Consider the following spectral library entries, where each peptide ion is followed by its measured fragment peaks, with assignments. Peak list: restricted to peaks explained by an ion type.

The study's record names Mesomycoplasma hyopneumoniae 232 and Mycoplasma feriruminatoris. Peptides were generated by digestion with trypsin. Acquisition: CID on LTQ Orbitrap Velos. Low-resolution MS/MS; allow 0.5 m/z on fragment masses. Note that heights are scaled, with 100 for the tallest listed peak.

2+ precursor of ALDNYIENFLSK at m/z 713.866
234.05;5.3 y2
347.19;5.9 y3
397.12;4.1 b4-NH3
414.15;4.1 b4
494.29;11.4 y4
549.25;7.0 a5
559.26;3.9 b5-H2O
560.20;21.5 b5-NH3
561.20;5.1 b5-NH3 iso1
577.23;26.8 b5
578.22;7.0 b5 iso1
591.21;4.2 y5-NH3
608.30;28.7 y5
609.38;7.7 y5 iso1
621.84;3.3 y10^2
673.37;17.0 b6-NH3
674.29;4.5 b6-NH3 iso1
678.39;5.4 y11^2
719.44;4.9 y6-H2O
737.37;78.0 y6
738.36;21.6 y6 iso1
802.34;4.3 b7-NH3
819.43;4.2 b7
833.43;4.8 y7-NH3
850.46;100.0 y7
851.46;35.9 y7 iso1
1013.54;18.5 y8
1014.54;9.3 y8 iso1
1080.57;3.2 b9
1127.60;11.3 y9
1128.58;5.7 y9 iso1
1176.54;3.3 b10-NH3
1193.63;6.9 b10
1194.61;3.4 b10 iso1
1225.56;4.9 y10-NH3
1242.60;20.7 y10
1243.58;13.8 y10 iso1
Match probability: 99%

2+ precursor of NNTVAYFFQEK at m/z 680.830
229.05;9.0 b2
276.16;5.1 y2
312.10;23.7 b3-H2O
330.12;7.3 b3
387.22;3.1 y3-NH3
404.24;4.6 y3
411.23;22.9 b4-H2O
429.17;6.3 b4
482.25;3.7 b5-H2O
483.27;4.5 b5-NH3
500.29;5.5 b5
551.30;25.7 y4
552.33;6.4 y4 iso1
558.02;17.0 y9-H2O^2
645.32;8.2 b6-H2O
646.31;10.1 b6-NH3
647.48;3.0 b6-NH3 iso1
698.35;32.3 y5
699.40;8.8 y5 iso1
792.48;3.6 b7-H2O
793.41;7.1 b7-NH3
861.51;46.2 y6
862.40;16.9 y6 iso1
932.46;100.0 y7
933.45;41.1 y7 iso1
940.47;5.1 b8-NH3
1031.62;47.9 y8
1032.55;17.0 y8 iso1
1114.57;9.6 y9-H2O
1115.68;4.2 y9-H2O iso1
1132.61;16.5 y9
1133.65;8.7 y9 iso1
Match probability: 99%

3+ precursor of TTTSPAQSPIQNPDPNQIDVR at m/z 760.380
274.18;12.0 y2
389.11;7.1 y3
391.20;5.4 b4
421.23;9.1 y7^2
502.34;6.2 y4
527.36;32.4 y9^2
559.32;7.5 b6
584.50;19.5 y10^2
613.78;6.1 b12^2
630.41;5.0 y5
648.39;12.0 y11^2
669.27;15.8 b7-H2O
670.42;8.3 b7-H2O iso1
687.26;22.3 b7
688.30;6.1 b7 iso1
797.11;100.0 y14^2
841.43;57.3 y7
842.41;17.0 y7 iso1
861.14;9.5 y15^2
945.12;42.5 y17^2
956.51;5.8 y8
984.49;5.7 b10
1053.48;44.8 y9
1054.54;16.6 y9 iso1
1112.53;6.6 b11
1226.63;8.9 b12
1227.63;7.3 b12 iso1
Match probability: 99%